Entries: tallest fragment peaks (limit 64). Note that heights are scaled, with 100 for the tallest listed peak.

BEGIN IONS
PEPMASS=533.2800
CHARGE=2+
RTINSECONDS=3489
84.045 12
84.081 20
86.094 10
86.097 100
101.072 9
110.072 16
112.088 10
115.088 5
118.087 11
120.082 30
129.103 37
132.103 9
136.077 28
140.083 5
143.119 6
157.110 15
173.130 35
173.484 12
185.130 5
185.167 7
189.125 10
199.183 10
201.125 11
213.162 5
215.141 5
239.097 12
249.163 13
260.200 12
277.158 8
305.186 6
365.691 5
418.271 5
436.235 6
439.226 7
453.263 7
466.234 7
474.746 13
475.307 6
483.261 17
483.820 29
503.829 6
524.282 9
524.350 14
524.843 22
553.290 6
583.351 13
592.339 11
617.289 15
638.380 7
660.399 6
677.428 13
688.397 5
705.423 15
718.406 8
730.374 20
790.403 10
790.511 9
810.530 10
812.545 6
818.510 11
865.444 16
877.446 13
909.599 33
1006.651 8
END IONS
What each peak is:
y1: 118.09
y2: 189.13
b5: 617.29
b6: 730.37
b6(2+): 365.69
b7: 877.45
b7(2+): 439.23
b8(2+): 474.75
b5-64: 553.29
b8-17(2+): 466.23
parent-18(2+): 524.28
Imm-Q-17: 84.05
Imm-L/I: 86.10
Imm-Q: 101.07
Imm-R-17: 112.09
Imm-F: 120.08
Peptide candidates:
1. RM[Oxidation]AQNIFAV, probability 95%
Modifications: oxidation on M2
Mass error: +1.6 ppm
Matched intensity: 32%
Bonds covered: 4 of 8
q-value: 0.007
From protein: Dol-P-Man:Man(5)GlcNAc(2)-PP-Dol alpha-1,3-mannosyltransferase (ALG3, Q92685)
Position in protein: 122-130
Organism: Homo sapiens
Neutral mass: 1064.545 Da
Order not fixed by the main ion series: R1-N5

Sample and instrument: This sample is of Homo sapiens origin. Sample details: run type: fraction series; strain: SK-N-MC expressing HLA-A*02:01; material: cells; health: Ewing sarcoma; treatment: interferon gamma; dose: 100 IU/mL; time: 24 h; extract: HLA class I peptides (bb7.2 immunoprecipitation); fraction: 4. Protease digestion: not performed. Instrument used: Orbitrap Fusion. Fragmentation used: HCD.